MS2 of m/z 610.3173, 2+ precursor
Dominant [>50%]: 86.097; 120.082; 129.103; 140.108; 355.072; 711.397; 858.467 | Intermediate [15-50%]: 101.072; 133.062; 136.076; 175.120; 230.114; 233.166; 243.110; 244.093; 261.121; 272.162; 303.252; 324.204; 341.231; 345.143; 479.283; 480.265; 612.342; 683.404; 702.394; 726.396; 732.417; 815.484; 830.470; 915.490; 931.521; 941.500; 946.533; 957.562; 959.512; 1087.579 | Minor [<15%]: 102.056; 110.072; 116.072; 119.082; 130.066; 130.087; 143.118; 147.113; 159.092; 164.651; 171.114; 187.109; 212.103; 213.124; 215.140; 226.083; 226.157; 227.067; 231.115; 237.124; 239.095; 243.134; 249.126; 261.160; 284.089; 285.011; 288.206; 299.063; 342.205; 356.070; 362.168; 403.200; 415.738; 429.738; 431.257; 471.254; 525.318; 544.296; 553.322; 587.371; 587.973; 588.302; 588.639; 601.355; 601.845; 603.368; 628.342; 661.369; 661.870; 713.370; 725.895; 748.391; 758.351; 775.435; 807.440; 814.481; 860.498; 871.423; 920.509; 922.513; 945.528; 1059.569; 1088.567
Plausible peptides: {"K(prop)RPSWFTQN": 0.80}
Matched peaks: y1 at 133.062, y2 at 261.121, y3 at 362.168, b2 at 341.231, b4 at 525.318, b5 at 711.397, b6 at 858.467, b6 2+ at 429.738, b7 at 959.512, b7 2+ at 480.265, b8 at 1087.579, b8 2+ at 544.296, y2-H2O at 243.110, y2-NH3 at 244.093, y3-NH3 at 345.143, b2-NH3 at 324.204, b7-H2O at 941.500, b7-H2O 2+ at 471.254, a5 at 683.404, a6 at 830.470, a7 at 931.521, imm Q at 101.072, imm F at 120.082, imm W at 159.092

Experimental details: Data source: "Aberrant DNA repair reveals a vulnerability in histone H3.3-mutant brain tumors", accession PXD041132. Sample species: Homo sapiens. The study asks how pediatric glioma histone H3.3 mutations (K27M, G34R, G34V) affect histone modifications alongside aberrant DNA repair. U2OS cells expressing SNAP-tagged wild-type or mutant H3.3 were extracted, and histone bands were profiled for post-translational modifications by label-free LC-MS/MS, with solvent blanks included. Enzyme used for proteolysis: trypsin. The instrument in this experiment was Q Exactive HF; ions were fragmented by HCD.